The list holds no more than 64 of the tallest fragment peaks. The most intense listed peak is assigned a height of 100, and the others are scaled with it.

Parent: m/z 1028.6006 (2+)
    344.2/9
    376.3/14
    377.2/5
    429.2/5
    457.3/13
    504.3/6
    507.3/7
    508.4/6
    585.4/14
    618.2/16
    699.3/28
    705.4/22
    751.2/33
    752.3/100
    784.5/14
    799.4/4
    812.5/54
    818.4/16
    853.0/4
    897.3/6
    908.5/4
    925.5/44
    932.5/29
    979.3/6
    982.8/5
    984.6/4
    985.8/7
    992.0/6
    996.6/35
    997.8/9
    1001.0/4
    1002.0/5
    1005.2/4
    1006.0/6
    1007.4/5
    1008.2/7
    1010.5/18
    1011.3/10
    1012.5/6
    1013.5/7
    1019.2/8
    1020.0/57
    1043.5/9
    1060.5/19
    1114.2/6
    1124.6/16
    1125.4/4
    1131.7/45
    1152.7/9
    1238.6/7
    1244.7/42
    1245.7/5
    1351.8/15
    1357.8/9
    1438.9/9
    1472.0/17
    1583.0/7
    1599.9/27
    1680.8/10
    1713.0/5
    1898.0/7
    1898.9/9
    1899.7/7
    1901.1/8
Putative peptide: [TMT6plex]-NIQNILAQNLSGGQK[TMT6plex] (prob. 99%)
Modified residues: a TMT 6/10/11-plex tag on the N-terminus and a TMT 6/10/11-plex tag on K15 | Theoretical neutral mass: 2055.1842 Da | Mass error: +1.2 ppm | Matched intensity: 65% | Protein match: ABC-type organic anion transporter ABCA8B (Abca8b, Q8K440) | Organism: Mus musculus | Residues whose order the peaks leave open: none
Fragment ions: 344.2 b1 | 376.3 y1 | 377.2 y1 isotope | 429.2 a2 | 457.3 b2 | 504.3 y2 | 585.4 b3 | 618.2 y4 | 699.3 b4 | 705.4 y5 | 784.5 a5 | 812.5 b5 | 818.4 y6 | 908.5 b6-NH3 | 925.5 b6 | 932.5 y7 | 996.6 b7 | 1020.0 prec-H2O++ | 1043.5 y8-NH3 | 1060.5 y8 | 1124.6 b8 | 1125.4 b8 isotope | 1131.7 y9 | 1238.6 b9 | 1244.7 y10 | 1245.7 y10 isotope | 1351.8 b10 | 1357.8 y11 | 1438.9 b11 | 1472.0 y12 | 1599.9 y13 | 1680.8 b14 | 1713.0 y14

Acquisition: The sample derives from Mus musculus. Recorded for this sample: material: liver; strain: Collaborative Cross inbred strains (mixed); mixed: 10 Collaborative Cross mice of both sexes plus pooled reference channel. The digesting enzyme was trypsin. The instrument was Orbitrap Fusion Lumos, and the fragmentation method was CID. Low-resolution MS/MS; allow 0.5 m/z on fragment masses.